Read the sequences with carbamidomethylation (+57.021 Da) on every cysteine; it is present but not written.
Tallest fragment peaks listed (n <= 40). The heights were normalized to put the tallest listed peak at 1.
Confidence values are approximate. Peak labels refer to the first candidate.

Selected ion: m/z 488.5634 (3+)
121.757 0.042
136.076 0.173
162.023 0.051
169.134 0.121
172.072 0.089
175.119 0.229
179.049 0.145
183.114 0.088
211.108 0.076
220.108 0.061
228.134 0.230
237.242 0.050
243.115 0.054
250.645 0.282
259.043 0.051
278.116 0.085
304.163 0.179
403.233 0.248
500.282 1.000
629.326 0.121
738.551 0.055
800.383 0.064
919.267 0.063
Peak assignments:
| m/z | ion |
|---|---|
| 136.076 | Y immonium |
| 172.072 | internal-GN |
| 175.119 | y1 |
| 211.108 | b2-NH3 |
| 228.134 | b2 |
| 250.645 | y4++ |
| 278.116 | internal-NY |
| 304.163 | y2 |
| 403.233 | y3 |
| 500.282 | y4 |
| 629.326 | y5 |
| 800.383 | y7 |
Suggested sequence: LNYSGEGNEPVER (99%)
Chemical formula: C61H94N18O24
Explained intensity: 78%
Bonds covered: 7 of 12
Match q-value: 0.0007
Species: Escherichia coli
Precursor neutral mass: 1462.668 Da

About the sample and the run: The study covers Escherichia coli and Saccharomyces cerevisiae. Sample conditions: material: recombinant Trx-Pol32 RBM (aa 248-264) fusion protein expressed in E. coli; treatment: in vitro kinase reaction with TAP-tagged Rim11. The peptides come from proteins digested with trypsin. The measurements used Orbitrap Exploris 480 as the mass spectrometer and HCD for fragmentation.